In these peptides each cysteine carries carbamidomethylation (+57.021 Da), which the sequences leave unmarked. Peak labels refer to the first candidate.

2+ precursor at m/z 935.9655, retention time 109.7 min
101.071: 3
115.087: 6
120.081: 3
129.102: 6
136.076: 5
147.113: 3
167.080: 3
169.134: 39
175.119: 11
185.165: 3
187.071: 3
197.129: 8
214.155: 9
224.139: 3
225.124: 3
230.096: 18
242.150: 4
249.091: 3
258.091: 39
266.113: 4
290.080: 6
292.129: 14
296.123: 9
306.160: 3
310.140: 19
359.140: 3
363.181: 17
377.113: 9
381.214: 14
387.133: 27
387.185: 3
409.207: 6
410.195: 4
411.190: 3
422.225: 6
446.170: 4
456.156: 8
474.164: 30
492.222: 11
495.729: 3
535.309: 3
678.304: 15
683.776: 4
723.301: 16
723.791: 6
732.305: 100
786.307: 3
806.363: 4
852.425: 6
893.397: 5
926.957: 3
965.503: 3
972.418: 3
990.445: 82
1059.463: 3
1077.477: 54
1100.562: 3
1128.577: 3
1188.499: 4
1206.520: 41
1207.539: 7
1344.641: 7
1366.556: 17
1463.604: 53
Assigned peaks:
ion	m/z
y1 +K	147.11
y4 +STS	422.23
y5 +I	535.31
y8 +STE	852.43
y9 +L	965.50
y10 +Y	1128.58
y12 +TD	1344.64
b2 +QI	242.15
y1-H2O	129.10
b2-H2O	224.14
b2-NH3	225.12
b4-H2O	410.20
b4-NH3	411.19
a1	101.07
a2	214.16
parent-H2O++	926.96
imm. Y	136.08
Putative peptide: QIEGVTDYLSTEISTSK (confidence 0.90)
Modified residues: none
Formula: C80H131N19O32
Monoisotopic mass: 1869.9208 Da
Error: -2.3 ppm
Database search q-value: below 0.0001
Protein: Uncharacterized protein (DPMN_015653, A0A9D4ND18)
Position in protein: 16-32
Observed mass: 1869.916 Da
Order taken from the database: Q1-I2, E3-V5, T6-D7, S10-E12, S14-S16

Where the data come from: The material is from Dreissena rostriformis bugensis. Experimental condition: material: digestive gland. Peptides were generated by digestion with trypsin. Tandem mass spectra were obtained on Q Exactive HF-X.